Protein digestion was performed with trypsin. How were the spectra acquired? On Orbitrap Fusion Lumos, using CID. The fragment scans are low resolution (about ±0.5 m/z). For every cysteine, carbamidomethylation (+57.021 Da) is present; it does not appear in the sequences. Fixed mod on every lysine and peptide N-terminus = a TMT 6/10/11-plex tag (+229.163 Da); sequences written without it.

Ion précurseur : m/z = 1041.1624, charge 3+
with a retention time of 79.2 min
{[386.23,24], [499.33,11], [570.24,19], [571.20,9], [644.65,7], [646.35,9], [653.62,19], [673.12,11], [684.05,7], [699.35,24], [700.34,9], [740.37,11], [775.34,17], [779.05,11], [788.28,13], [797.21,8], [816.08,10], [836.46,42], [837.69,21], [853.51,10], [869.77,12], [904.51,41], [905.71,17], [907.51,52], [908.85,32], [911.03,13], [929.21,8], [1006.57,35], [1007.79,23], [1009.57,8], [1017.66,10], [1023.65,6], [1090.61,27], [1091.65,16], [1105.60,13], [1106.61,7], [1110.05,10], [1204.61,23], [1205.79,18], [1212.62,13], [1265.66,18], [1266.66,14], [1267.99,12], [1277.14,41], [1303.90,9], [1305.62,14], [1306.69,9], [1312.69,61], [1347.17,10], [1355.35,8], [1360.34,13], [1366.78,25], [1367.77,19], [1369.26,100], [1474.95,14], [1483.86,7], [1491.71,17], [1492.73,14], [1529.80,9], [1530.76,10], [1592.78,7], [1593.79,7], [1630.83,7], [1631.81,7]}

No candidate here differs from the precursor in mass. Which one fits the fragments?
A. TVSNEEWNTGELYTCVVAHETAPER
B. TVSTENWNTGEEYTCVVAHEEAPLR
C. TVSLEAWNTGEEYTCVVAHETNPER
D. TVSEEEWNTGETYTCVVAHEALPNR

Chosen: D (TVSEEEWNTGETYTCVVAHEALPNR).

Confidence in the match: 99%
Peaks accounted for:
386.23	y3+
499.33	y4+
570.24	y5+
571.20	y5+ iso1
646.35	b4+
684.05	y12++
699.35	y6+
700.34	y6+ iso1
740.37	y19+++
775.34	b5+
797.21	b12++
816.08	y14++
836.46	y7+
904.51	b6+
907.51	y8+
908.85	y16++
929.21	b14++
1006.57	y9+
1090.61	b7+
1091.65	b7+ iso1
1105.60	y10+
1106.61	y10+ iso1
1204.61	b8+
1205.79	b8+ iso1
1265.66	y11+
1266.66	y11+ iso1
1305.62	b9+
1306.69	b9+ iso1
1366.78	y12+
1367.77	y12+ iso1
1491.71	b11+
1492.73	b11+ iso1
1529.80	y13+
1530.76	y13+ iso1
1592.78	b12+
1593.79	b12+ iso1
1630.83	y14+
1631.81	y14+ iso1